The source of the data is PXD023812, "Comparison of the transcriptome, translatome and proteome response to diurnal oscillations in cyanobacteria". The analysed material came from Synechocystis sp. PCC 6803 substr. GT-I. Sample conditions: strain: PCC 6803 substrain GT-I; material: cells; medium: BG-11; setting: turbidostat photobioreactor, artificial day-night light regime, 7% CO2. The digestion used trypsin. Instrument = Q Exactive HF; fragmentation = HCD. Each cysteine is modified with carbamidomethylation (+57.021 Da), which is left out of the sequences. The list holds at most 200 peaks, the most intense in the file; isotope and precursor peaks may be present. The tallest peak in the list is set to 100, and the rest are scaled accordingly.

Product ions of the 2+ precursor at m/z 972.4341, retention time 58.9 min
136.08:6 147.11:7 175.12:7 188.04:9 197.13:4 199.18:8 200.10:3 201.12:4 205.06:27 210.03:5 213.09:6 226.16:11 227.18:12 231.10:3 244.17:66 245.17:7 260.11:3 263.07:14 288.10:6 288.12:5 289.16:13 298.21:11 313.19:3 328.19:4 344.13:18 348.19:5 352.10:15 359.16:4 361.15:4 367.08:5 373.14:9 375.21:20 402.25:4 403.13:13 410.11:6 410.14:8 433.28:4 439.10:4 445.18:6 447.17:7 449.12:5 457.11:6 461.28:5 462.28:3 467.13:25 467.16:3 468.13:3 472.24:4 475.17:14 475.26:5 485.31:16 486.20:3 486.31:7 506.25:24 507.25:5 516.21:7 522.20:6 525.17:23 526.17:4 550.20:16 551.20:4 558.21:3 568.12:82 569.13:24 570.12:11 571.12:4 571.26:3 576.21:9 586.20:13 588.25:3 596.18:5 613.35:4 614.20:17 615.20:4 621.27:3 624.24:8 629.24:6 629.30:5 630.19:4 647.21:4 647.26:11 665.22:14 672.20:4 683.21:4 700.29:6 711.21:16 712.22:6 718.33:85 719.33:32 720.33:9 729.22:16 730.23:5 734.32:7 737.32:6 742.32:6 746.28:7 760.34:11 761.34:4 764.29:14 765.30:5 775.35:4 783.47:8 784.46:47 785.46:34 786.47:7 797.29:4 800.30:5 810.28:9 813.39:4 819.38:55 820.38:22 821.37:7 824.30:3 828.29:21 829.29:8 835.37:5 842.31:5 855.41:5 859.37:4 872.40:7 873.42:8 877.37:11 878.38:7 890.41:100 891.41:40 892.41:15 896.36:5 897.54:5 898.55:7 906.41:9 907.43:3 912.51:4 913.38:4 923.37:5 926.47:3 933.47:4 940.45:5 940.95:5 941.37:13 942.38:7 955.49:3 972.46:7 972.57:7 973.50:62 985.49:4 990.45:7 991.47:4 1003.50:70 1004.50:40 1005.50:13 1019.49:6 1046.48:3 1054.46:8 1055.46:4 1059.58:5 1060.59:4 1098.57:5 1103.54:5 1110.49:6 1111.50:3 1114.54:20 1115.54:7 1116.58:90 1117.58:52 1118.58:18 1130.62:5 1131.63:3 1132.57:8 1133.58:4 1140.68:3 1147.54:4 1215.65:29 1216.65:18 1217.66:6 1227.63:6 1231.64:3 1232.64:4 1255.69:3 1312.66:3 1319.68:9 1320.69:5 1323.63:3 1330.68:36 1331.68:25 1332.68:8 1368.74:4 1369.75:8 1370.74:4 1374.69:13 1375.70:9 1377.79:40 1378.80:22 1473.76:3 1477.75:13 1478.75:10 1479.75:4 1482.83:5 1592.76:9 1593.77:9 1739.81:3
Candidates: {"GM[Oxidation]M[Oxidation]DFDVLIATPDMMPK": "99%"}
Mods: oxidation on M2 and oxidation on M3
Calculated mass: 1942.8549 Da
Error: -0.6 ppm
Bond coverage: 15 of 16
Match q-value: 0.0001
From protein: Large ribosomal subunit protein uL1 (rplA, P36236)
Observed mass: 1942.854 Da
Explained peaks: 147.11 -> y1 | 205.06 -> b2 | 213.09 -> internal PD | 226.16 -> y2-H2O | 244.17 -> y2 | 245.17 -> y2 iso1 | 263.07 -> internal M[Oxidation]D | 288.10 -> b3-CH4SO | 328.19 -> internal DVL | 344.13 -> internal PDM | 352.10 -> b3 | 375.21 -> y3 | 403.13 -> b4-CH4SO | 410.11 -> internal M[Oxidation]M[Oxidation]D | 410.14 -> internal M[Oxidation]DF | 445.18 -> internal TPDM | 449.12 -> b4-H2O | 467.13 -> b4 | 468.13 -> b4 iso1 | 475.17 -> internal PDMM | 475.26 -> internal FDVL | 506.25 -> y4 | 507.25 -> y4 iso1 | 525.17 -> internal M[Oxidation]DFD | 526.17 -> internal M[Oxidation]DFD iso1 | 550.20 -> b5-CH4SO | 551.20 -> b5-CH4SO iso1 | 586.20 -> a5 | 596.18 -> b5-H2O | 614.20 -> b5 | 615.20 -> b5 iso1 | 621.27 -> y5 | 665.22 -> b6-CH4SO | 711.21 -> b6-H2O | 712.22 -> b6-H2O iso1 | 718.33 -> y6 | 719.33 -> y6 iso1 | 720.33 -> y6 iso2 | 729.22 -> b6 | 730.23 -> b6 iso1 | 764.29 -> b7-CH4SO | 765.30 -> b7-CH4SO iso1 | 800.30 -> a7 | 810.28 -> b7-H2O | 819.38 -> y7 | 820.38 -> y7 iso1 | 828.29 -> b7 | 829.29 -> b7 iso1 | 872.40 -> y8-H2O | 877.37 -> b8-CH4SO | 878.38 -> b8-CH4SO iso1 | 890.41 -> y8 | 891.41 -> y8 iso1 | 892.41 -> y8 iso2 | 913.38 -> a8 | 923.37 -> b8-H2O | 941.37 -> b8 | 985.49 -> y9-H2O | 990.45 -> b9-CH4SO | 991.47 -> b9-CH4SO iso1 | 1003.50 -> y9 | 1004.50 -> y9 iso1 | 1005.50 -> y9 iso2 | 1054.46 -> b9 | 1055.46 -> b9 iso1 | 1098.57 -> y10-H2O | 1116.58 -> y10 | 1117.58 -> y10 iso1 | 1118.58 -> y10 iso2 | 1215.65 -> y11 | 1216.65 -> y11 iso1 | 1217.66 -> y11 iso2 | 1312.66 -> y12-H2O | 1330.68 -> y12 | 1331.68 -> y12 iso1 | 1332.68 -> y12 iso2 | 1477.75 -> y13 | 1478.75 -> y13 iso1 | 1479.75 -> y13 iso2 | 1592.76 -> y14 | 1593.77 -> y14 iso1 | 1739.81 -> y15
Likely co-fragmented peptide: LIAYLNDELIPTTPALGK, 2+, precursor 971.55. Ions: 227.18 -> b2 | 298.21 -> b3 | 461.28 -> b4 | 485.31 -> y5 | 784.46 -> y8 | 897.54 -> y9 | 1255.69 -> b11 | 1368.74 -> y13